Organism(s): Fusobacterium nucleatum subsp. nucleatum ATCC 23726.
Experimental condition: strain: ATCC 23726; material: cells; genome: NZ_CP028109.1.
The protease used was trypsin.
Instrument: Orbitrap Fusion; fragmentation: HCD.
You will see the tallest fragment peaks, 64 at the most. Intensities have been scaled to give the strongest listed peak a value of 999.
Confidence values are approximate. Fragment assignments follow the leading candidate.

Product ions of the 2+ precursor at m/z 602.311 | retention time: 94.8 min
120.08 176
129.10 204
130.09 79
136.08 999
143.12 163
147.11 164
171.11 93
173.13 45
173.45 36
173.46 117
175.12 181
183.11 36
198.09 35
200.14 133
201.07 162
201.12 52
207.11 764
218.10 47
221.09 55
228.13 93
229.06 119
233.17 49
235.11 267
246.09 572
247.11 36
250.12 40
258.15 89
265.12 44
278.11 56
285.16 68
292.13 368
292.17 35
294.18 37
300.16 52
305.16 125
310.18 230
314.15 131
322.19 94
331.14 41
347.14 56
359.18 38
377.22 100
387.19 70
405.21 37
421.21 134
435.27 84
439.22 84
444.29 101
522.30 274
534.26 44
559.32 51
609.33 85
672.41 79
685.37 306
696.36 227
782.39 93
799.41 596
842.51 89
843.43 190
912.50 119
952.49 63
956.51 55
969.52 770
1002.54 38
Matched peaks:
| m/z | ion |
|---|---|
| 136.08 | Imm-Y |
| 969.52 | y8 |
| 207.11 | a2 |
| 799.41 | y6 |
| 292.13 | b3 |
| 685.37 | y5 |
| 522.30 | y4 |
| 235.11 | b2 |
| 175.12 | y1 |
| 120.08 | Imm-F |
| 143.12 | int GL-CO |
| 200.14 | int LN-CO |
| 305.16 | y2-NH3 |
| 912.50 | y7 |
| 377.22 | a4 |
| 322.19 | y2 |
| 782.39 | y6-NH3 |
| 228.13 | int LN |
| 171.11 | int GL |
| 435.27 | y3 |
| 285.16 | int GLN |
| 952.49 | y8-NH3 |
| 278.11 | int NY |
| 221.09 | int YG |
| 201.12 | int SI |
| 173.13 | int SI-CO |
| 250.12 | int NY-CO |
| 405.21 | b4 |
| 183.11 | int SI-H2O |
Call: AYGLNYSIFR [99%]
Modified residues: none
Chemical formula: C57H82N14O15
Monoisotopic mass: 1202.6084 Da
Bond coverage: 8 of 9
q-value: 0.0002
Protein match: UDP-glucose 4-epimerase (galE, D5RBX1)
Position in protein: 160-169
Neutral mass: 1202.607 Da
Order not shown by the fragments: A1-Y2
Likely co-fragmented peptide: MNIFSGIEYK (2+, m/z 601.30): y1 147.11, b2 246.09, y2 310.18, b3 359.18, y3 439.22, y5 609.33, y6 696.36, y7 843.43, y8 956.51